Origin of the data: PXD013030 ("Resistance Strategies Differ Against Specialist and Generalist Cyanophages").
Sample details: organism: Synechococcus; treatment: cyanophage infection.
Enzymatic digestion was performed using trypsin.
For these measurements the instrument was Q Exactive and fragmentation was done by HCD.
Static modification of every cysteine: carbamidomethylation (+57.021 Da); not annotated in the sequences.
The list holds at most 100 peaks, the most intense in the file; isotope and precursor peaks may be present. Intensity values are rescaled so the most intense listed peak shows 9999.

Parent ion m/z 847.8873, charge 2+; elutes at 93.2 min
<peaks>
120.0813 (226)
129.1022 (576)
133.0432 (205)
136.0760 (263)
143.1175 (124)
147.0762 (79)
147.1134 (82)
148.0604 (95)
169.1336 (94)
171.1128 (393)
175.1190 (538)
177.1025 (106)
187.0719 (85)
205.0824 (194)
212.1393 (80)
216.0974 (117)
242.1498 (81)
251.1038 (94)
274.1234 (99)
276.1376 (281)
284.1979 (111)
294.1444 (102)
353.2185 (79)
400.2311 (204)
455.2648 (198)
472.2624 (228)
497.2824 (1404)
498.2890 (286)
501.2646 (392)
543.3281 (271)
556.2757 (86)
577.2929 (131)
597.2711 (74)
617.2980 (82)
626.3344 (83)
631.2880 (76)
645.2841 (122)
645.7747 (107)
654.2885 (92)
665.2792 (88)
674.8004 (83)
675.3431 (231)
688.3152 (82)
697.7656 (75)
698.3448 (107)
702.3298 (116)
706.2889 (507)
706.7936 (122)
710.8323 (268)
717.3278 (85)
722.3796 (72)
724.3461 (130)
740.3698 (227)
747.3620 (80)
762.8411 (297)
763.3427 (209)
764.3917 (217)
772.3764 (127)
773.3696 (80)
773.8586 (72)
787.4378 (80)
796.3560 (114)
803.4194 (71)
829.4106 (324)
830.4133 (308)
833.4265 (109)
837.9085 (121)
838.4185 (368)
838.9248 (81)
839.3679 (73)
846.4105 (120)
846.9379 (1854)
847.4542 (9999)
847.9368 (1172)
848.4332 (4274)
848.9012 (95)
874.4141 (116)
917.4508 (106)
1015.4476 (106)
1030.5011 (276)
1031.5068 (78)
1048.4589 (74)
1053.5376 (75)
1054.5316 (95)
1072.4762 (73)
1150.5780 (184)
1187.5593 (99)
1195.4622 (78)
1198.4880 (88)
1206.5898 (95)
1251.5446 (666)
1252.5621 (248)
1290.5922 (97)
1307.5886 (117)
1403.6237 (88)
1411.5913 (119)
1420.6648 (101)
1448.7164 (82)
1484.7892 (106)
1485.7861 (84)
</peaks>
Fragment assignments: 133.0432: imm(C(cam)), 136.0760: imm(Y), 143.1175: a2, 171.1128: b2, 175.1190: y1, 284.1979: b3, 400.2311: y4, 497.2824: y5, 498.2890: y5 isotope, 626.3344: y6, 706.2889: y12^2+, 706.7936: y12^2+ isotope, 740.3698: y7, 762.8411: y13^2+, 763.3427: y13^2+ isotope, 839.3679: precursor-NH3^2+, 1198.4880: b10, 1251.5446: y11, 1411.5913: y12
Proposed sequence: VALCYGQM[Dioxidation]NEPPGAR
Certainty: good, 90%
Mods: dioxidation on M8 | Chemical formula: C70H111N21O24S2 | Calculated mass: 1693.7552 Da | Error: +2.8 ppm | Bonds covered: 8 of 14 | Neutral mass: 1693.760 Da